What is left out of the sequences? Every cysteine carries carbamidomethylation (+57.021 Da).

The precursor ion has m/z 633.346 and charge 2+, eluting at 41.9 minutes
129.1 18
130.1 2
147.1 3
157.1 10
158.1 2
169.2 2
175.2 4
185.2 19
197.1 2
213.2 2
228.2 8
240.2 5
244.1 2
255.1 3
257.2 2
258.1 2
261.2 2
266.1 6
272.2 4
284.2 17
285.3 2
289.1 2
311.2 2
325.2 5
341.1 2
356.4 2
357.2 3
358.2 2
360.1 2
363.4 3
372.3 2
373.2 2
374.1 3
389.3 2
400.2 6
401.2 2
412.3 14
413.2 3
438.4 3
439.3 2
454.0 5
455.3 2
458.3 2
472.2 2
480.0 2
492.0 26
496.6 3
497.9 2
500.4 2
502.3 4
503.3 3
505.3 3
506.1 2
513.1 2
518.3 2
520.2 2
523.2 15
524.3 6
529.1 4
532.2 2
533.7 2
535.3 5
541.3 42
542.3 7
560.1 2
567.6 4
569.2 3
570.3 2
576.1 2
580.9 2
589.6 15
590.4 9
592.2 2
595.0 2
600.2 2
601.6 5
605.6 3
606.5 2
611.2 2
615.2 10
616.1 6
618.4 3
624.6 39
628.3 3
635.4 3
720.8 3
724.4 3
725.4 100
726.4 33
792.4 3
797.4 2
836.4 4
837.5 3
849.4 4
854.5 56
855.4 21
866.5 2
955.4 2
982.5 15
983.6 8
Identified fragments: y1+ = 175.2; y2+ = 272.2; y3+ = 400.2; y5+ = 628.3; y6+ = 725.4; y7+ = 854.5; y8+ = 982.5; y8++ = 492.0; b2+ = 185.2; b3+ = 284.2; b4+ = 412.3; b8+ = 866.5; y2-NH3+ = 255.1; y7-H2O+ = 836.4; b3-H2O+ = 266.1; b5-H2O+ = 523.2; b8-NH3+ = 849.4; a2+ or y1-H2O+ = 157.1; b5+ or y9++ = 541.3; precursor-H2O++ = 624.6; y3+ isotope = 401.2; b4+ isotope = 413.2; y6+ isotope = 726.4; y7+ isotope = 855.4; y8+ isotope = 983.6
Hits: {"SPVKEPVEQPR": 0.99}
Calculated monoisotopic mass: 1264.6776 Da; Bond coverage: 8 of 10; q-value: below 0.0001; Order not shown by the fragments: S1-P2, V7-E8

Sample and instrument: Proteins were subjected to digestion with trypsin. Spectra were acquired by HCD fragmentation. Expect fragment mass errors of up to 0.5 m/z.